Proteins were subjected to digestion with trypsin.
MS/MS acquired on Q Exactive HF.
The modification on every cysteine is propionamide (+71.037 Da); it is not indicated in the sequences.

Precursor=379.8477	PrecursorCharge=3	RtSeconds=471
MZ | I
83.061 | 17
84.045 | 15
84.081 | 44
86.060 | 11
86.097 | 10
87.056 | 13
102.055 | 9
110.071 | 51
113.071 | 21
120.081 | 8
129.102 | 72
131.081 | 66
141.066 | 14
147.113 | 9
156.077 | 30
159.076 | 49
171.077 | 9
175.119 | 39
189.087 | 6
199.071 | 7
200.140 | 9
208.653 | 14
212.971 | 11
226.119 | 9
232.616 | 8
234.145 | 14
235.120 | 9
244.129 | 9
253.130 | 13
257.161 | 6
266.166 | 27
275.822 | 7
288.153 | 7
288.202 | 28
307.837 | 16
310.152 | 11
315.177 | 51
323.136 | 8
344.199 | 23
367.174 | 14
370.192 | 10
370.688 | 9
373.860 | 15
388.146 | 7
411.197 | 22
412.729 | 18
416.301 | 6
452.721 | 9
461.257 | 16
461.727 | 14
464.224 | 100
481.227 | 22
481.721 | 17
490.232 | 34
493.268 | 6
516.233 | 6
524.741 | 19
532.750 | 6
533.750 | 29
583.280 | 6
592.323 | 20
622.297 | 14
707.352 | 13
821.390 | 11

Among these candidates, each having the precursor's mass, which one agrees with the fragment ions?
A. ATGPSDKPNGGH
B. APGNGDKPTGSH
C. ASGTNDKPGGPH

C
Matches (b and y ions) = 2 for A, 3 for B and 14 for C.

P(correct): 99%
Peak labels: 84.081 [imm. K-NH3], 87.056 [imm. N], 110.071 [imm. H], 131.081 [a2], 141.066 [b2-H2O], 156.077 [y1], 159.076 [b2], 232.616 [y5(2+)], 235.120 [y2-H2O], 244.129 [int(DK)], 253.130 [y2], 288.153 [y6-NH3(2+)], 310.152 [y3], 367.174 [y4], 388.146 [int(GTND)], 411.197 [y8(2+)], 452.721 [y9-H2O(2+)], 461.727 [y9(2+)], 464.224 [y5], 481.227 [y10-H2O(2+)], 481.721 [y10-NH3(2+)], 490.232 [y10(2+)], 524.741 [y11-H2O(2+)], 533.750 [y11(2+)], 592.323 [y6], 707.352 [y7], 821.390 [y8]